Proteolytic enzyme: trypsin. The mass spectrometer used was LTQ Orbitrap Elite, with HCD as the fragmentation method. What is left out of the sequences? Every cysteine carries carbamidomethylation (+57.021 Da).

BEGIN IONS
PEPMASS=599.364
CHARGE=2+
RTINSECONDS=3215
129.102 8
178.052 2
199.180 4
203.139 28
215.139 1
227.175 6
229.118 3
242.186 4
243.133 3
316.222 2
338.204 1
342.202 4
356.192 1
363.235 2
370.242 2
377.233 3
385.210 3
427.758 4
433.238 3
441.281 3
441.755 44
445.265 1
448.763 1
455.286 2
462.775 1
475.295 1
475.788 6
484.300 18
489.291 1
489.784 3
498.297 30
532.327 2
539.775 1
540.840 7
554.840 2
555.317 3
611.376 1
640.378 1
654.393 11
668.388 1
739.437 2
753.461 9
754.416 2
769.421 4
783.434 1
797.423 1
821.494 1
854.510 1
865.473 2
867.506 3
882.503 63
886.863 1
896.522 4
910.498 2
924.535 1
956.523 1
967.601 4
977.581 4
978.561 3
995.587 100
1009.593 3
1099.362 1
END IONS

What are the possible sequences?
IKQAGGVVELIA, confident

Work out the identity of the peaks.
995.59	b10
882.50	b9
441.76	b9(2+)
498.30	b5
203.14	y2
654.39	b7
753.46	b8
227.18	internal LI
342.20	internal VEL
977.58	b10-18
199.18	internal LI-28
242.19	b2
243.13	internal EL
377.23	b8(2+)
441.28	b4
385.21	internal GVVE
978.56	b10-17
489.78	b10-17(2+)
433.24	b9-17(2+)
229.12	internal VE
316.22	y3
554.84	b11(2+)
865.47	b9-17
455.29	internal VELI
370.24	b3
739.44	y8-18
445.27	y4
854.51	a9
489.29	b10-18(2+)
215.14	internal EL-28